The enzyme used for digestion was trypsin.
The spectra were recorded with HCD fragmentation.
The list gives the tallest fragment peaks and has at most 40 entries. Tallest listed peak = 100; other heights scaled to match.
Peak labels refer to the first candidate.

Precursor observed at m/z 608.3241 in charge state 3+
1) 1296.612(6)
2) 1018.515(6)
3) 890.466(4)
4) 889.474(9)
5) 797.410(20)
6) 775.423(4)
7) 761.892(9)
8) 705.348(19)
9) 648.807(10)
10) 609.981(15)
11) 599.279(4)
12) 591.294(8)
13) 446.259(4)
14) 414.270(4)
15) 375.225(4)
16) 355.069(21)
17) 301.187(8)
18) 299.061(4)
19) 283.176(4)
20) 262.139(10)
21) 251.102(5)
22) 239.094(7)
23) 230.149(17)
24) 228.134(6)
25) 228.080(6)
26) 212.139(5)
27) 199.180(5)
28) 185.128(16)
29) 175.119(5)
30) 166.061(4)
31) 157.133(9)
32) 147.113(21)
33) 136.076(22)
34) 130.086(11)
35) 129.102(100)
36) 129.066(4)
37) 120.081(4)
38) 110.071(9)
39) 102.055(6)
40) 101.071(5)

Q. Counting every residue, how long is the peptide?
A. The peptide has 16 residues.

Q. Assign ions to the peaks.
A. immonium E 102.06, y1-18 129.10, y1-17 130.09, immonium Y 136.08, y1 147.11, internal AL-28 157.13, internal AL 185.13, b2-18 212.14, b2 230.15, y2 262.14, b3-18 283.18, b3 301.19, y3 375.23, b4 414.27, y4 446.26, y10(2+) 591.29, y11(2+) 648.81, y12(2+) 705.35, y13(2+) 761.89, y7 775.42, y14(2+) 797.41, y8 889.47, y9 1018.52, y11 1296.61

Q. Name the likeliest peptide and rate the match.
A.
1. TKALIDYENSNKALDK (0.99)

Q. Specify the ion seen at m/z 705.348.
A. The peak at m/z 705.348 is the ion y12(2+), which here means the last 12 residues (IDYENSNKALDK), charge 2+.

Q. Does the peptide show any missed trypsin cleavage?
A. Missed cleavage count: 2; located after K2 and K12.